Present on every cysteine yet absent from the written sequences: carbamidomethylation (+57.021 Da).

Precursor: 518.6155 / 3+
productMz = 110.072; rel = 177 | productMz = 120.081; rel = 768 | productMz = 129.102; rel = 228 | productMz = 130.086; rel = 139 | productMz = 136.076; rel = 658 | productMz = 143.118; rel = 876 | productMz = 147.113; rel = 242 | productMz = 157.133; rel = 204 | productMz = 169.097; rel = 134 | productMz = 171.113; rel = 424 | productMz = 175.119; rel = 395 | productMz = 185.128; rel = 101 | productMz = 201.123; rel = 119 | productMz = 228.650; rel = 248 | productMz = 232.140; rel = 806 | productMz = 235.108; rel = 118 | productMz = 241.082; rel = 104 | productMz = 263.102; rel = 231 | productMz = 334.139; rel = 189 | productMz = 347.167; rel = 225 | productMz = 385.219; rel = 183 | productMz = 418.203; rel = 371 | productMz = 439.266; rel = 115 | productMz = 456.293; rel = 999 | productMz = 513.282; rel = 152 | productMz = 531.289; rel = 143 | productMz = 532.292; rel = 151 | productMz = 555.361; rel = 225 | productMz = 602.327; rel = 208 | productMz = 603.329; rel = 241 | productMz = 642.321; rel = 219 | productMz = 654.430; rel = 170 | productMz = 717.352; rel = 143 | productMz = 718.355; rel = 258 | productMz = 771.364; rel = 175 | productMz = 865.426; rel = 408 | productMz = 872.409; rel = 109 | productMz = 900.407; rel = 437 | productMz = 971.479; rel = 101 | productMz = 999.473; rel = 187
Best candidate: RLDQEEEVVPAIR 0.99
Elemental formula: C66H112N20O23
Matched intensity: 33%
Bonds covered: 8 of 12
From protein: Calponin-homology (CH) domain-containing protein (fln-1, U4PBJ9)
Precursor neutral mass: 1552.825 Da
Order not fixed by the main ion series: R1-D3, P10-I12
Peak assignments: 175.12 [y1 +R]; 456.29 [y4 +PAI]; 228.65 [y4^2]; 555.36 [y5 +V]; 654.43 [y6 +V]; 385.22 [b3 +RLD]; 513.28 [b4 +Q]; 642.32 [b5 +E]; 771.36 [b6 +E]; 900.41 [b7 +E]; 999.47 [b8 +V]; 439.27 [y4-NH3]; 872.41 [a7]; 971.48 [a8]

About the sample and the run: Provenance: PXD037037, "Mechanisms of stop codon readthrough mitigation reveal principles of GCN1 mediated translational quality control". Organisms in this study: Caenorhabditis elegans and Homo sapiens. The digestion used trypsin. Instrument used: Q Exactive HF. Fragmentation used: HCD.